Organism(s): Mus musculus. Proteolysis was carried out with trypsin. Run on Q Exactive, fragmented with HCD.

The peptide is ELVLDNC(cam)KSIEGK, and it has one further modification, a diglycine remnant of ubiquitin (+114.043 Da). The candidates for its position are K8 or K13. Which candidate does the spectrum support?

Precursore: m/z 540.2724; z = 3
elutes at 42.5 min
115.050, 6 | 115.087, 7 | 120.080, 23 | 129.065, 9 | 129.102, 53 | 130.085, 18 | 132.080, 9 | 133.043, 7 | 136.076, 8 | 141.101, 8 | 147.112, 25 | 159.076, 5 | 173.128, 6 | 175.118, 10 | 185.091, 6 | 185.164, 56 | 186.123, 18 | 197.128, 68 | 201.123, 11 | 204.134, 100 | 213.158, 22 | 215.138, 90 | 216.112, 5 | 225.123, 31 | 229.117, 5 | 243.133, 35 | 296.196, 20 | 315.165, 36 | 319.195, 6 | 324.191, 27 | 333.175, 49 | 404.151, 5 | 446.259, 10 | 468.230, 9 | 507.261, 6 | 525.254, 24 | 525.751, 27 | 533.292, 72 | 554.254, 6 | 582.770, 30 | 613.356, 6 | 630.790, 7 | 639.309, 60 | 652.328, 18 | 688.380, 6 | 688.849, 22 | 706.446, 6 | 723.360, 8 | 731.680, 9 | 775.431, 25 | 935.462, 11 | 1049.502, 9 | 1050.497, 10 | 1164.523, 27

It sits on K8: ELVLDNC(cam)K(gg)SIEGK. Supporting ion data: y2 at 204.134, y3 at 333.175 and y5 at 533.292. Fit: K8, not K13.

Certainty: 99%
Ions assigned:
* 147.112 = y1
* 204.134 = y2
* 333.175 = y3
* 446.259 = y4
* 533.292 = y5
* 775.431 = y6
* 935.462 = y7
* 468.230 = y7²⁺
* 1049.502 = y8
* 525.254 = y8²⁺
* 1164.523 = y9
* 582.770 = y9²⁺
* 639.309 = y10²⁺
* 688.849 = y11²⁺
* 243.133 = b2
* 129.102 = y1-H2O
* 130.085 = y1-NH3
* 186.123 = y2-H2O
* 315.165 = y3-H2O
* 630.790 = y10-NH3²⁺
* 225.123 = b2-H2O
* 324.191 = b3-H2O
* 215.138 = a2
* 173.128 = internal SI-CO
* 185.164 = internal LV-CO
* 201.123 = internal SI
* 213.158 = internal LV
* 229.117 = internal LD
* 133.043 = immonium C(cam)
* 525.751 = y8²⁺ M+1
* 1050.497 = y8 M+1